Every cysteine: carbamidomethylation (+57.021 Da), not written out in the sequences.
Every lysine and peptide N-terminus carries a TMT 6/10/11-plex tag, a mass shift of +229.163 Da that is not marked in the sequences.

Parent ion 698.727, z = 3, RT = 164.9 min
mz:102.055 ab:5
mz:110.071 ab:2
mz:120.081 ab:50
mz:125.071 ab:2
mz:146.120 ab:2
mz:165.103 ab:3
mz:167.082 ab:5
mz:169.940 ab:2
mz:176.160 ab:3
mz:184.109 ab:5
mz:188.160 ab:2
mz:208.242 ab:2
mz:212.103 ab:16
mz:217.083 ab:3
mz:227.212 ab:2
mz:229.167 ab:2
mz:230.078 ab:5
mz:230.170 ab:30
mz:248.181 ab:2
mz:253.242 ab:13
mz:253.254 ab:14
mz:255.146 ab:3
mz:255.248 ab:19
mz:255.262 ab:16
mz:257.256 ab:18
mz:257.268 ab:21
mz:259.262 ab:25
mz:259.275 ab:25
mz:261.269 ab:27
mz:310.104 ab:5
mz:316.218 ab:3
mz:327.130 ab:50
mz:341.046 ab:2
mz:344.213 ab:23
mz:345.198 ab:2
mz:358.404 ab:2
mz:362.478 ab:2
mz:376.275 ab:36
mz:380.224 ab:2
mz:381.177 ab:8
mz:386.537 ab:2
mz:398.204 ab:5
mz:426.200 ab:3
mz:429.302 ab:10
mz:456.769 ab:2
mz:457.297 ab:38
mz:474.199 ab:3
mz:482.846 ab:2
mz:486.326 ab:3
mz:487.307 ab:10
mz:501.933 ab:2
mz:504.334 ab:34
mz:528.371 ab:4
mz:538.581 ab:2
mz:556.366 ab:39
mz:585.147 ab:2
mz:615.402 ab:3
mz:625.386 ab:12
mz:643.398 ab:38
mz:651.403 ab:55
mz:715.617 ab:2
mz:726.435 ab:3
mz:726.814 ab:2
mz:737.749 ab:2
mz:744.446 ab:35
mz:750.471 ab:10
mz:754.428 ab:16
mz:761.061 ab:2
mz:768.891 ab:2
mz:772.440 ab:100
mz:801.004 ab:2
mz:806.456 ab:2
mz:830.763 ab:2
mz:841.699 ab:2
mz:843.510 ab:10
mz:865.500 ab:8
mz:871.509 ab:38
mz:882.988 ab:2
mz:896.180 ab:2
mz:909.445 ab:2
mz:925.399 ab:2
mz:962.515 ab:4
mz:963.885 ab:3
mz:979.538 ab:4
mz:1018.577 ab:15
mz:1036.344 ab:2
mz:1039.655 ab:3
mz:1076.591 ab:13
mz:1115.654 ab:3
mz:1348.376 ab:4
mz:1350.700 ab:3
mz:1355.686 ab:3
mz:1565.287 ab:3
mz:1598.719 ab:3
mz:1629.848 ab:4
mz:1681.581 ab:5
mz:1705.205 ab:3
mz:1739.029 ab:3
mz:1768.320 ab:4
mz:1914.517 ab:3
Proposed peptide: NLVSEVFPNDVFQK (0.99)
Mods: only the fixed ones
Molecular formula: C91[13C]8H154N20[15N]2O27
Share of listed intensity explained: 69%
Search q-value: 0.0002
Source protein: Uncharacterized protein (MGAL_10B040977, A0A8B6FPG3)
Protein's organism: Mytilus galloprovincialis
Stretches of unproven order: none
Fragment annotation:
102.055 → immonium E
120.081 → immonium F
184.109 → int. PN-28
212.103 → int. PN
217.083 → int. SE
230.078 → int. ND
230.170 → tag ion
316.218 → a1
327.130 → int. PND
344.213 → b1
376.275 → y1
426.200 → int. PNDV
429.302 → a2
457.297 → b2
474.199 → int. FPND
486.326 → y2-18
487.307 → y2-17
504.334 → y2
528.371 → a3
556.366 → b3
615.402 → a4
625.386 → b4-18
643.398 → b4
651.403 → y3
744.446 → a5
750.471 → y4
754.428 → b5-18
772.440 → b5
843.510 → a6
865.500 → y5
871.509 → b6
962.515 → y6-17
979.538 → y6
1018.577 → b7
1076.591 → y7

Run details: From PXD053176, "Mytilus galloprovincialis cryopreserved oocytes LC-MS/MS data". Organism(s): Mytilus galloprovincialis. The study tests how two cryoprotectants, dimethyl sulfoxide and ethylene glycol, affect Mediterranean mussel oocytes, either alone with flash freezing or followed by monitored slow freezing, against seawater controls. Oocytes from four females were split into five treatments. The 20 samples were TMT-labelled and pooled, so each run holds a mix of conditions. Sample conditions: material: oocytes; multiplexed conditions: seawater control, DMSO 1.5 M, ethylene glycol 1.5 M, each cryoprotectant with flash freezing or monitored slow freezing; fraction: 6. The sample was digested using trypsin. MS used: LTQ Orbitrap Elite.